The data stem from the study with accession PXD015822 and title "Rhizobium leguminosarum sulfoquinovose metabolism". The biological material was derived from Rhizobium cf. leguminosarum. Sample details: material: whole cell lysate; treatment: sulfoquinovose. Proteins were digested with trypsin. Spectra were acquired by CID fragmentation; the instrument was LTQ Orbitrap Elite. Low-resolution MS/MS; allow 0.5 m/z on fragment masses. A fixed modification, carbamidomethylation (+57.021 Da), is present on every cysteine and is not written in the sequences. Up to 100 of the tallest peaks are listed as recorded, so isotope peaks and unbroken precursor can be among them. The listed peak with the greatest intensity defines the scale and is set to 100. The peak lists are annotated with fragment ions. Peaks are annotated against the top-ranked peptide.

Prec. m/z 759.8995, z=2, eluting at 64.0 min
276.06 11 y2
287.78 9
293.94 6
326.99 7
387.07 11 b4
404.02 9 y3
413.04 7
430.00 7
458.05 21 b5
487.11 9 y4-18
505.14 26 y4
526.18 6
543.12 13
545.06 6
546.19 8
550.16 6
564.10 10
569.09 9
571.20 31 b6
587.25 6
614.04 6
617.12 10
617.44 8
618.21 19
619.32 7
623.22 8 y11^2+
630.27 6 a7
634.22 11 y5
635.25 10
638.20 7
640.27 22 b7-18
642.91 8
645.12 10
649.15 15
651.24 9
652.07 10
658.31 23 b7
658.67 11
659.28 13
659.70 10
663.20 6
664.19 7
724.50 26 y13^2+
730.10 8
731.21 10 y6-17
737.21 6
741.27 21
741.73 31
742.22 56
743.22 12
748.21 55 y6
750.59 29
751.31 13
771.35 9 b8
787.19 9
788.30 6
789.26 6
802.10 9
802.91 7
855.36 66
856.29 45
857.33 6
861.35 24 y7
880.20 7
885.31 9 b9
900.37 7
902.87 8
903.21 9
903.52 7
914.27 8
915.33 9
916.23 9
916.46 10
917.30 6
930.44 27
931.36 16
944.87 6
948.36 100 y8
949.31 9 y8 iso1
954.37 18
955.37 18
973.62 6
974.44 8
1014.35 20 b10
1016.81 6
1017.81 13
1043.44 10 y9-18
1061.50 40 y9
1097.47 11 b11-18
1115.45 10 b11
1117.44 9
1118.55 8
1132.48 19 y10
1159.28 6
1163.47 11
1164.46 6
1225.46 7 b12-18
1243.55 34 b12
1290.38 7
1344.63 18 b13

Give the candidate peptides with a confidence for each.
AMALAISLNETQTR 99%

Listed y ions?
y2, y3, y4, y5, y6, y7, y8, y9, y10, y11 and y13.

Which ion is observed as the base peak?
For m/z 948.36, the assignment is y8: the last 8 residues (SLNETQTR), charge 1+.

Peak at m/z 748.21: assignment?
At m/z 748.21 the ion is y6, which denotes the last 6 residues (NETQTR), charge 1+.

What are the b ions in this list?
b4, b5, b6, b7, b8, b9, b10, b11, b12 and b13.